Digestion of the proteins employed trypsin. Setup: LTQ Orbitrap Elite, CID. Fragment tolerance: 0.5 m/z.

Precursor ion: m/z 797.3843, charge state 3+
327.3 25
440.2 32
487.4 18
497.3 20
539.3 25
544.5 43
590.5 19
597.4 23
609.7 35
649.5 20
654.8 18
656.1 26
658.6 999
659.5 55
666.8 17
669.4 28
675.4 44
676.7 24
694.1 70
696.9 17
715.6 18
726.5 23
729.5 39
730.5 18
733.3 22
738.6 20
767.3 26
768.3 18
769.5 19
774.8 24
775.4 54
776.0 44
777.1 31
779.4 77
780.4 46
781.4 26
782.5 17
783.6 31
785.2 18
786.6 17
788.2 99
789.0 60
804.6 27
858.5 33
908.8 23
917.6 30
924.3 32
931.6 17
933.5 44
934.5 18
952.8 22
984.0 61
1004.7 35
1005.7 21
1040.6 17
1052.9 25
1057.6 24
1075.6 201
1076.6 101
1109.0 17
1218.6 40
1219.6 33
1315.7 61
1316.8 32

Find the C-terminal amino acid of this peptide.
R, that is, arginine.

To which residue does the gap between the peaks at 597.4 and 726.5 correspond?
Spacing 129.1 -> glutamate (E), residue mass 129.0.

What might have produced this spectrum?
ASKGPGVEFMAPPGMEEMGAQLR
How sure: very strong

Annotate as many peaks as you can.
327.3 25 b4-17
440.2 32 n/a
487.4 18 y4
497.3 20 n/a
539.3 25 n/a
544.5 43 y5
590.5 19 n/a
597.4 23 b7
609.7 35 n/a
649.5 20 n/a
654.8 18 n/a
656.1 26 n/a
658.6 999 y12(2+)
659.5 55 n/a
666.8 17 n/a
669.4 28 n/a
675.4 44 y6
676.7 24 n/a
694.1 70 y13(2+)
696.9 17 n/a
715.6 18 n/a
726.5 23 b8
729.5 39 b15(2+)
730.5 18 n/a
733.3 22 n/a
738.6 20 n/a
767.3 26 n/a
768.3 18 n/a
769.5 19 n/a
774.8 24 n/a
775.4 54 n/a
776.0 44 n/a
777.1 31 n/a
779.4 77 n/a
780.4 46 n/a
781.4 26 n/a
782.5 17 n/a
783.6 31 n/a
785.2 18 n/a
786.6 17 n/a
788.2 99 n/a
789.0 60 n/a
804.6 27 y7
858.5 33 b17(2+)
908.8 23 n/a
917.6 30 n/a
924.3 32 n/a
931.6 17 n/a
933.5 44 y8
934.5 18 y8 M+1
952.8 22 n/a
984.0 61 n/a
1004.7 35 b10
1005.7 21 b10 M+1
1040.6 17 n/a
1052.9 25 n/a
1057.6 24 b11-18
1075.6 201 b11
1076.6 101 b11 M+1
1109.0 17 n/a
1218.6 40 y11
1219.6 33 y11 M+1
1315.7 61 y12
1316.8 32 y12 M+1